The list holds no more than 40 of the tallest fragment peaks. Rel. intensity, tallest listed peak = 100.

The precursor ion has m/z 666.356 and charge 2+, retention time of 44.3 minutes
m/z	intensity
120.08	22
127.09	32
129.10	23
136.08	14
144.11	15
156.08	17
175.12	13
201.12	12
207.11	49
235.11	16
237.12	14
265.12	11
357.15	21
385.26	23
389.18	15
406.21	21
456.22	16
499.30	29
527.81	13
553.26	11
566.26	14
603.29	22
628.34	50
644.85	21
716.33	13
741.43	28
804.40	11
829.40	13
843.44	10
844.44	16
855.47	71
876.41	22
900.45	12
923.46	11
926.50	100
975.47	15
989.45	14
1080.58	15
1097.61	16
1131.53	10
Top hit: SFK[Carbamyl]ANLENPIR
Est. probability: 0.90
Chemical formula: C58H94N18O18 | Intensity explained: 54% | Residues whose order the peaks leave open: S1-F2, P9-I10
Peak assignments:
120.08	22	imm(F)
127.09	32	?
129.10	23	?
136.08	14	?
144.11	15	?
156.08	17	?
175.12	13	y1+
201.12	12	?
207.11	49	a2+
235.11	16	b2+
237.12	14	?
265.12	11	?
357.15	21	?
385.26	23	y3+
389.18	15	b3-NH3+
406.21	21	b3+
456.22	16	?
499.30	29	y4+
527.81	13	?
553.26	11	?
566.26	14	?
603.29	22	?
628.34	50	y5+
644.85	21	?
716.33	13	?
741.43	28	y6+
804.40	11	?
829.40	13	?
843.44	10	?
844.44	16	?
855.47	71	y7+
876.41	22	?
900.45	12	?
923.46	11	?
926.50	100	y8+
975.47	15	?
989.45	14	?
1080.58	15	y9-NH3+
1097.61	16	y9+
1131.53	10	?

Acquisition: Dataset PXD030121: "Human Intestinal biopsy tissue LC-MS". The origin of the sample is Homo sapiens. Sample conditions: material: colon biopsy tissue; clinical group: severe ulcerative colitis; treatment: none (no infliximab history). The protein sample was treated with trypsin for digestion. Peptides were fragmented with HCD and the spectra were recorded on Orbitrap Exploris 480.